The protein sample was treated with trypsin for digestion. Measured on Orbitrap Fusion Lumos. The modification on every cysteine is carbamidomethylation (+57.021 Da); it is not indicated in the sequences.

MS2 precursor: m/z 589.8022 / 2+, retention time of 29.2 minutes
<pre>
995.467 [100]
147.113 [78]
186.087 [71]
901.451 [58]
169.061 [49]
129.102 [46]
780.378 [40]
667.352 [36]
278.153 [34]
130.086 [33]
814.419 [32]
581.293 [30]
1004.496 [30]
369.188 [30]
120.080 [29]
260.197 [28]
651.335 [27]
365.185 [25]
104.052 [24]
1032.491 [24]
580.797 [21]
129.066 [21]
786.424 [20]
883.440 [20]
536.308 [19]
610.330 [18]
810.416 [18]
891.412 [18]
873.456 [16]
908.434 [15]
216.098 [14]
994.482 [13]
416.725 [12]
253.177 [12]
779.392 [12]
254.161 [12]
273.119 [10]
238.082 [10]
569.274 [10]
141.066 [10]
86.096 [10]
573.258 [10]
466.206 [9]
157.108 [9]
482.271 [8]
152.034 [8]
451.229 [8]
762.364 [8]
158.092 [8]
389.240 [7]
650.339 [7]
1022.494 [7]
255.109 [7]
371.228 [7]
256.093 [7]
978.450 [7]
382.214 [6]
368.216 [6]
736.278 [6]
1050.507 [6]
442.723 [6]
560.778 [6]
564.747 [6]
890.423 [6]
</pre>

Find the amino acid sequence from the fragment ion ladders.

The neutral mass is 1177.590 Da for the 2+ precursor at m/z 589.8022.

y ions: C-terminus first, starting mass water plus a proton (19.018):
y1 147.113: +128.095 = K
y2 278.153: +131.040 = M
y3 365.185: +87.032 = S
y5 569.274: +204.089 = a gap that fits F + G (order open)
y7 810.416: +241.142 = a gap that fits L/I + Q (order open)
y9 1022.494: +212.078 = a gap that fits D + P (order open)
Delta mass, final y ion to intact peptide (MH+): 156.10 = R

Beginning at a proton (1.007), read the b ions from the N-terminus:
b2 254.161: +253.154 = a gap that fits P + R (order open)
b3 369.188: +115.027 = D
b4 482.271: +113.083 = L/I
b5 610.330: +128.059 = Q
b6 667.352: +57.022 = G
b7 814.419: +147.067 = F
b8 901.451: +87.032 = S
b9 1032.491: +131.040 = M
Subtracting water and the last b ion from MH+: 128.10 = K

Joining the ladders at b 254.161 and y 1022.494: 97.05 = P

Matched peptide: RPDIQGFSMK. Calculated mass: 1177.591 Da. Note that the steps do not separate L from I.

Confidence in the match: 0.99
Labelled peaks: y1 147.113; y2 278.153; y3 365.185; y5 569.274; y7 810.416; y9 1022.494; b2 254.161; b3 369.188; b4 482.271; b5 610.330; b6 667.352; b7 814.419; b8 901.451; b8^2 451.229; b9 1032.491; y1-H2O 129.102; y1-NH3 130.086; b8-H2O 883.440; a7 786.424; a8 873.456; a9 1004.496; p-H2O^2 580.797; p-NH3^2 581.293; int(QG-CO) 158.092; int(QG) 186.087; immonium L/I 86.096; immonium M 104.052; immonium F 120.080